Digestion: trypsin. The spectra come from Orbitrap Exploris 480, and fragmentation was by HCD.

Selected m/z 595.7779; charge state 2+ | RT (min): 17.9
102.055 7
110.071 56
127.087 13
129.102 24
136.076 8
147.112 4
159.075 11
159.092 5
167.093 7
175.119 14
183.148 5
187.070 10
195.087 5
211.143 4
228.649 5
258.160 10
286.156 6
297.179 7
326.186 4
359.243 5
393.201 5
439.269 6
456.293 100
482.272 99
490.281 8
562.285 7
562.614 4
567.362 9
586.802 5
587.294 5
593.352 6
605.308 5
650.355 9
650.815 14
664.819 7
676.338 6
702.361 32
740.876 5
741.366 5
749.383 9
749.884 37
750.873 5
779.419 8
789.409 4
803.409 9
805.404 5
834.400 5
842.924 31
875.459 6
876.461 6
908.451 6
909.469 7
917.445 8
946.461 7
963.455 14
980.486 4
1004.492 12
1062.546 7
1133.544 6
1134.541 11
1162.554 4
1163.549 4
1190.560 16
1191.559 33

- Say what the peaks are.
  175.119: y1, 359.243: y3, 490.281: y4, 605.308: y5, 702.361: y6, 803.409: y7, 917.445: y8, 1004.492: y9, 187.070: b2, 587.294: y5-H2O, 393.201: y7-H2O^2+, 159.075: a2

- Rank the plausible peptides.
  DASNTPDMAIR
ID confidence: 99%
Other candidates: none
Another precursor seems to contribute: VWYRQAAEEGHPLAR (3+, m/z 594.97): 286.156: b2, 456.293: y4, 593.352: y5, 779.419: y7, 875.459: b7, 1133.544: b9, 1190.560: b10